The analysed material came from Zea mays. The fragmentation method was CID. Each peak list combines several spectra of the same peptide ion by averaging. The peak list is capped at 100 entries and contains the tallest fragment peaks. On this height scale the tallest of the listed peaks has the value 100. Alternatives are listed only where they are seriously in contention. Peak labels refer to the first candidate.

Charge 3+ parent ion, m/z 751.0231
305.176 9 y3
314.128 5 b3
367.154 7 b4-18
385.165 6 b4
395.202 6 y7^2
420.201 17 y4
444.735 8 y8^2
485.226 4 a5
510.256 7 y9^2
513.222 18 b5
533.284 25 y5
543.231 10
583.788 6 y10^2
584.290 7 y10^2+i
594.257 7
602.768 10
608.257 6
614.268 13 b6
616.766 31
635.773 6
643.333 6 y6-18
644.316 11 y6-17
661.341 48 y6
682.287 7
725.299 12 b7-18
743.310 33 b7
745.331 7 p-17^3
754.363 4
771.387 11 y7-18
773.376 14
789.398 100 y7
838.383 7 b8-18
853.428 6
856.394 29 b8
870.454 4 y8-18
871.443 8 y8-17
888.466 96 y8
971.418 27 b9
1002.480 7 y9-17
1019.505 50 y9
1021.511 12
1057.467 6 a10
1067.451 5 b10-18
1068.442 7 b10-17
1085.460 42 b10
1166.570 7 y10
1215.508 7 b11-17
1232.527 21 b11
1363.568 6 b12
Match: DPTAQTEIDNFMVQQLDGTK
Confidence: 0.99
Alternative assignments: none in contention
Modifications: none; Monoisotopic mass: 2250.0474 Da; Share of listed intensity explained: 86%; Bond coverage: 15 of 19; Order taken from the database: D1-T3, G18-K20